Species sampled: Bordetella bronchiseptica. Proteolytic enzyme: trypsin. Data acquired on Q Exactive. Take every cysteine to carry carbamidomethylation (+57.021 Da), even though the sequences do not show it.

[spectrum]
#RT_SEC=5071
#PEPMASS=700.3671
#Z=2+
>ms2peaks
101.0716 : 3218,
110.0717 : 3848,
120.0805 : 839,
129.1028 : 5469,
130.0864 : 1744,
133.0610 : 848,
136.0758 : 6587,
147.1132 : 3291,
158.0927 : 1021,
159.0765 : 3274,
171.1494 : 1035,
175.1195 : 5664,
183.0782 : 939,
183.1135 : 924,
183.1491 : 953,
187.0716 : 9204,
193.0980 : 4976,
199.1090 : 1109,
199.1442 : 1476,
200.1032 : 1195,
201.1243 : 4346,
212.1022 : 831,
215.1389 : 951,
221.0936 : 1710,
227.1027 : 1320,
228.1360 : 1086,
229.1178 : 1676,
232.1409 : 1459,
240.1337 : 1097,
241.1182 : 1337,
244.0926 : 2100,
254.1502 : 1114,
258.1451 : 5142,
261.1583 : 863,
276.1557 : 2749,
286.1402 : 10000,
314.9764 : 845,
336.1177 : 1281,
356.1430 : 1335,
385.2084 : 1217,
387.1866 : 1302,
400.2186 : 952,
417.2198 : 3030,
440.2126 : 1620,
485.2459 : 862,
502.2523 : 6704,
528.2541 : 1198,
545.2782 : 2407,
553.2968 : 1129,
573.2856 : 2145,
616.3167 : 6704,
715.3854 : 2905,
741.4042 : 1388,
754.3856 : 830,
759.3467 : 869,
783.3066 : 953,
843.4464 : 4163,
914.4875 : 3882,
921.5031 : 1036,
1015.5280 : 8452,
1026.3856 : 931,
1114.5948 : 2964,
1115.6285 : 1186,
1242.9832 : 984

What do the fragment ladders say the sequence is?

A precursor at m/z 700.3671 with charge 2+ means a neutral mass of 1398.720 Da.

Starting from water plus a proton (19.018), the y series reads from the C-terminus:
y1 175.1195: +156.1017 = R
y2 232.1409: +57.0214 = G
y4 417.2198: +185.0789 = tentatively A + N, or G + Q, order unknown
y5 545.2782: +128.0584 = Q
y6 616.3167: +71.0385 = A
y7 715.3854: +99.0687 = V
y8 843.4464: +128.0610 = Q
y9 914.4875: +71.0411 = A
y10 1015.5280: +101.0405 = T
y11 1114.5948: +99.0668 = V
Gap between the last y ion and the whole peptide (MH+): 285.13 = tentatively E + R, or V + W, order unknown

Stepping through the b ions from the N-terminus, beginning from a proton (1.007):
b? 187.0716: +186.0643 = tentatively W, or A + D, or E + G, order unknown
b? 286.1402: +99.0686 = V
b? 385.2084: +99.0682 = V

Result: [186.0643]VVTAQVAQ[185.0789]GR, incomplete where a mass is shown.

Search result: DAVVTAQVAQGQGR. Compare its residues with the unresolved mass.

186.0643 = DA (calculated 186.064)
185.0789 = GQ (calculated 185.080)
The whole peptide comes to 1398.722 Da, against 1398.720 measured.

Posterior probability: 0.99
Peaks accounted for: imm(Q) at 101.0716 | y(1)-NH3+ at 158.0927 | a(2)+ at 159.0765 | int. VV-CO at 171.1494 | y(1)+ at 175.1195 | int. VT-H2O at 183.1135 | b(2)+ at 187.0716 | int. VV at 199.1442 | int. AQ at 200.1032 | int. VT at 201.1243 | int. QV at 228.1360 | y(2)+ at 232.1409 | a(3)+ at 258.1451 | b(3)+ at 286.1402 | b(4)+ at 385.2084 | int. VTAQ at 400.2186 | y(4)+ at 417.2198 | y(5)-NH3+ at 528.2541 | y(5)+ at 545.2782 | y(6)+ at 616.3167 | y(7)+ at 715.3854 | y(8)+ at 843.4464 | y(9)+ at 914.4875 | y(10)+ at 1015.5280 | y(11)+ at 1114.5948